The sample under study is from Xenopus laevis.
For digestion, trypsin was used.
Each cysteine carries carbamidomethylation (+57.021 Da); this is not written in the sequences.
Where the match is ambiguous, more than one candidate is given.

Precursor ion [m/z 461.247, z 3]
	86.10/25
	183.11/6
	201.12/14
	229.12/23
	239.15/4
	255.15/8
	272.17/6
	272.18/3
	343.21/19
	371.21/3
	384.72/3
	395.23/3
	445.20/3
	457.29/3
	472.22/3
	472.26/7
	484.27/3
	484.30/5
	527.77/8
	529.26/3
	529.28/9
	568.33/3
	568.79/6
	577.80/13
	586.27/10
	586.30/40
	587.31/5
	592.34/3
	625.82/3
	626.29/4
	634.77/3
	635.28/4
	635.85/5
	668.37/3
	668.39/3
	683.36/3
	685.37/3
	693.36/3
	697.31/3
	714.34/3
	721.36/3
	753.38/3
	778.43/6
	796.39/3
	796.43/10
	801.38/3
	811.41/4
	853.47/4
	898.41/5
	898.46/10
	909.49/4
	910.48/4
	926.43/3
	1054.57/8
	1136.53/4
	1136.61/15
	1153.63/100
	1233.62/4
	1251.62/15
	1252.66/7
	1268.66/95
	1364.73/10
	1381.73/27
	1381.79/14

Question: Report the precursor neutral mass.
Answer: Multiplying (m/z − 1.00728) by 3 gives a neutral mass of 1380.719 Da.

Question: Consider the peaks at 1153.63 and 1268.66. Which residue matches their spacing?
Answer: A difference of 115.03 is observed; it matches aspartate (D), residue mass 115.03.

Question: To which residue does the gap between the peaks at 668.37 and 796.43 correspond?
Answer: The spacing of 128.06 matches glutamine (Q), whose residue mass is 128.06.

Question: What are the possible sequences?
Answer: LDVRPSQGGEAPR - firm

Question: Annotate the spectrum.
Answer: y11 = 1153.63, y12 = 1268.66, y6 = 586.30, precursor = 1381.73, Imm-L/I = 86.10, b2 = 229.12, y3 = 343.21, y12-NH3 = 1251.62, y11-NH3 = 1136.61, a2 = 201.12, b7 = 796.43, y9 = 898.46, y10 = 1054.57, y10²⁺ = 527.77, y2-NH3 = 255.15, y4 = 472.26, y2 = 272.17, y11-NH3²⁺ = 568.79, b7-H2O = 778.43, y6+i = 587.31, b4 = 484.30, b9 = 910.48, b8 = 853.47, y12-NH3²⁺ = 626.29, y5 = 529.26, b6 = 668.37, internal DVR = 371.21, y8 = 801.38, y7-NH3 = 697.31, y7 = 714.34, y11-H2O²⁺ = 568.33, y12-H2O²⁺ = 625.82

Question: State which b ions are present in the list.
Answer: b2, b4, b6, b7, b8 and b9.